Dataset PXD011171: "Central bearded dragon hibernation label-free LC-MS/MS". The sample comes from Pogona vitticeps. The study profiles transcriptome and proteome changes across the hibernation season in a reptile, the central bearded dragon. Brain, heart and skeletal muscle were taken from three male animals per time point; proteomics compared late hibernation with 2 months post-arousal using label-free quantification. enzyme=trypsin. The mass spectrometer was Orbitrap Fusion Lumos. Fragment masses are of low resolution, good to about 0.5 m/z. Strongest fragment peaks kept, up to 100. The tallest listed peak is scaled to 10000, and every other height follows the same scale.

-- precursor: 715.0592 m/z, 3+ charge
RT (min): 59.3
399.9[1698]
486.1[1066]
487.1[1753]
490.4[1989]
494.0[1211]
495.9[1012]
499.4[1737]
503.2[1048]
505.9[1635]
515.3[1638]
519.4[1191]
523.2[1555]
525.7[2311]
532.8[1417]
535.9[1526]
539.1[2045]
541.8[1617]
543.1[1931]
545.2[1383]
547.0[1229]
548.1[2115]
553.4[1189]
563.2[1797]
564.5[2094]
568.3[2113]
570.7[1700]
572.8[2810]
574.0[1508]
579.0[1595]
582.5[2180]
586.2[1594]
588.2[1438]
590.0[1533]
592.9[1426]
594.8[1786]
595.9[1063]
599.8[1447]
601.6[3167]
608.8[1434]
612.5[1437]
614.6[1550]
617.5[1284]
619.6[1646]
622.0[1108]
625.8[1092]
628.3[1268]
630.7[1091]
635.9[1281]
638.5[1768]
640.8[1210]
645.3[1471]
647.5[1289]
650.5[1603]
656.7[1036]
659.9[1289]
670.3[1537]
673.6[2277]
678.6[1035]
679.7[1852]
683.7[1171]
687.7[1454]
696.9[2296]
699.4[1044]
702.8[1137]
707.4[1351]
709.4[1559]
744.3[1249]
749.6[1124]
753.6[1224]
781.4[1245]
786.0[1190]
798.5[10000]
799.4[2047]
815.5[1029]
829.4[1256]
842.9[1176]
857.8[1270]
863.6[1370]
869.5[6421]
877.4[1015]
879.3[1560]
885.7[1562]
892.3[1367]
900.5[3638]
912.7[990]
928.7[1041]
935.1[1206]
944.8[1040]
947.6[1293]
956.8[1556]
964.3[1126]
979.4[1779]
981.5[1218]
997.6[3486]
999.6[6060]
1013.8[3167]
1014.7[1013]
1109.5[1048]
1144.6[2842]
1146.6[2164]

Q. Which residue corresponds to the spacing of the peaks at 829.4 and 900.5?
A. Between the peaks lies a gap of 71.1, matching alanine (A), for which the residue mass is 71.0.

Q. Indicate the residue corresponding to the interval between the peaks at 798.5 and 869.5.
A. Subtraction gives 71.0, which matches the residue mass of alanine (A) (71.0).

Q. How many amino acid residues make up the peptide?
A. Length: 20 residues.

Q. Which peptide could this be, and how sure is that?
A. AKFSPNPSAVFQAPSRILNV
Match probability: 99%

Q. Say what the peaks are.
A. y10++ 572.8, b6-NH3 628.3, b6 645.3, b13++ 673.6, y7 798.5, y7 13C 799.4, b8 829.4, y8 869.5, b9 900.5, y9 997.6, b10 999.6, b19++ 1013.8, y10 1144.6, b11 1146.6

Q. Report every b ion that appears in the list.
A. b6, b8, b9, b10, b11, b13 and b19.

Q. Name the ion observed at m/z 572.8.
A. The identity of the m/z 572.8 peak is y10++: the last 10 residues (FQAPSRILNV), charge 2+.

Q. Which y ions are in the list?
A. y7, y8, y9 and y10.

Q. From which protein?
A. MAP6 domain-containing protein 1 (MAP6D1, A0ABM5G2G6), residues 269 to 288.